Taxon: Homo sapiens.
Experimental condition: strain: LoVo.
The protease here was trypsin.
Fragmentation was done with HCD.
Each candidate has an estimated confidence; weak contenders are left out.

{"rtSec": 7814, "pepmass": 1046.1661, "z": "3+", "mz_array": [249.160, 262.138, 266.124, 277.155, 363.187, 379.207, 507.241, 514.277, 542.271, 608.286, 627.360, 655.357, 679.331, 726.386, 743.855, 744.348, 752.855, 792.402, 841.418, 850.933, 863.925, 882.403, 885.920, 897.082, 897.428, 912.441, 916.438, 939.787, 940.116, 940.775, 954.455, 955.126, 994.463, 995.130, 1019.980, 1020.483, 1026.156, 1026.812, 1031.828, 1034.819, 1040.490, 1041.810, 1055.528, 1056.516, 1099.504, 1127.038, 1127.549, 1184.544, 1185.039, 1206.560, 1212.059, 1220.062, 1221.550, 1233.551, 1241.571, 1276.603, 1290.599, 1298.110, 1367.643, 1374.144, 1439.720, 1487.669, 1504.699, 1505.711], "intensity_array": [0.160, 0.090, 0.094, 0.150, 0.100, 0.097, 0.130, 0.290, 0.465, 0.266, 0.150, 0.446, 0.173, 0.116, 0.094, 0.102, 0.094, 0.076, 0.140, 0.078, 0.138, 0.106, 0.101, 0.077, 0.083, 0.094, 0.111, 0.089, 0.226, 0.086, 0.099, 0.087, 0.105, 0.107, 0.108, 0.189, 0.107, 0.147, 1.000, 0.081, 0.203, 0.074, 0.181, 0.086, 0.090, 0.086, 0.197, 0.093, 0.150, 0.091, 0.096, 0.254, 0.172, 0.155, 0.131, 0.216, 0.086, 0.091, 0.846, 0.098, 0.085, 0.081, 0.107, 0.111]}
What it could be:
#1 IYAGHLADVDC(cam)VK(carb)FHPNSNYLATGSTDK, 0.98
Modified residues: carbamidomethylation on C11 and carbamylation on K13
Calculated mass: 3135.4720 Da
Source protein: TAF5-like RNA polymerase II p300/CBP-associated factor-associated factor 65 kDa subunit 5L (TAF5L, O75529)
Position in protein: 421-448
Organism: Homo sapiens
Precursor neutral mass: 3135.476 Da
Peak labels:
ion	m/z
a2	249.160
y2	262.138
int. AGH	266.124
b2	277.155
y3	363.187
int. AGHL	379.207
y5	507.241
a5	514.277
b5	542.271
y6	608.286
a6	627.360
b6	655.357
y7	679.331
b7	726.386
y14-H2O++	743.855
y14-NH3++	744.348
y14++	752.855
y8	792.402
b8	841.418
parent-NH3+++	1040.490
y22++	1241.571
y23++	1298.110
y13	1367.643
y14-NH3	1487.669
y14	1504.699
y14 13C	1505.711